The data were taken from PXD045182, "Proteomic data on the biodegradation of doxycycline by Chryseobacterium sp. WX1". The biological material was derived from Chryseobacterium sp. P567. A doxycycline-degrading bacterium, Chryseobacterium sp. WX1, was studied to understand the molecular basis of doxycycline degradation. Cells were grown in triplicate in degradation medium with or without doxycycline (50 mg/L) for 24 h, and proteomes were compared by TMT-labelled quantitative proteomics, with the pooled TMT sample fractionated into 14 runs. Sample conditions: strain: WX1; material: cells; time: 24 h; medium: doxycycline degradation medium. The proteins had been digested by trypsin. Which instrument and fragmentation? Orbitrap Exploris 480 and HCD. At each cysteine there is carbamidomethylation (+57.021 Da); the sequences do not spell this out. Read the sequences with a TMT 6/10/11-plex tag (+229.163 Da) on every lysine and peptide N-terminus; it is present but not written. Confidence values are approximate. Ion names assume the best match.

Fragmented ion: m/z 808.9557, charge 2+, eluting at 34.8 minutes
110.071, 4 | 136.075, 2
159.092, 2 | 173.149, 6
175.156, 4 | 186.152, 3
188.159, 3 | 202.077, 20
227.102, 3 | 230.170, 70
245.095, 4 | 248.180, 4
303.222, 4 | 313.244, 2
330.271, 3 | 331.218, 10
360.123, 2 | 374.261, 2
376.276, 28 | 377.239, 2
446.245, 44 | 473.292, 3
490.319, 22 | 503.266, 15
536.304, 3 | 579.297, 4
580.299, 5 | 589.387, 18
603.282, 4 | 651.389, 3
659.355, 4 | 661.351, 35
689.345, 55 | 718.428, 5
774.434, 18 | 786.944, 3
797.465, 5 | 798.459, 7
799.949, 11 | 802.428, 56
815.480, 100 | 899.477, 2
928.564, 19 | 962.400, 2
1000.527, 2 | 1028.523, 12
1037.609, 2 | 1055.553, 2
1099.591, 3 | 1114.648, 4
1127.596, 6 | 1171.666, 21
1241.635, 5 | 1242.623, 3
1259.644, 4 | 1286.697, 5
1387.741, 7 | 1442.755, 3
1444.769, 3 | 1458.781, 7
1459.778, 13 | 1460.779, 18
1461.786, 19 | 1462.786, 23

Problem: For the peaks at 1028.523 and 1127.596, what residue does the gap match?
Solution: Taking the difference yields 99.073, in agreement with valine (V), residue mass 99.068.

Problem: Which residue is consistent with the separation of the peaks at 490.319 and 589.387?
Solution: The difference is 99.068, which corresponds to valine (V), residue mass 99.068.

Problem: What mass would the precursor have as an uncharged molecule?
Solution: With 1.00728 as the proton mass, (m/z − 1.00728) × 2 = 1615.897 Da.

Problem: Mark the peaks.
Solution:
y5: 815.480
whole tag: 230.170
b5: 802.428
b4: 689.345
b2: 446.245
a4: 661.351
y1: 376.276
y2: 490.319
y8: 1171.666
y6: 928.564
a5: 774.434
y3: 589.387
b3: 503.266
b7: 1028.523
precursor-H2O 2+: 799.949
b1: 331.218
y5-NH3: 798.459
b8: 1127.596
y4: 718.428
y9: 1286.697
y5-H2O: 797.465
b9: 1241.635
y7: 1114.648
a1: 303.222
int. PE: 227.102
y2-NH3: 473.292
a8: 1099.591
a7: 1000.527
b6: 899.477
W immonium: 159.092

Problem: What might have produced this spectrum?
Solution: TN(deam)GWLPEVNK
Estimated probability: 0.99
Lower-ranked matches: nothing close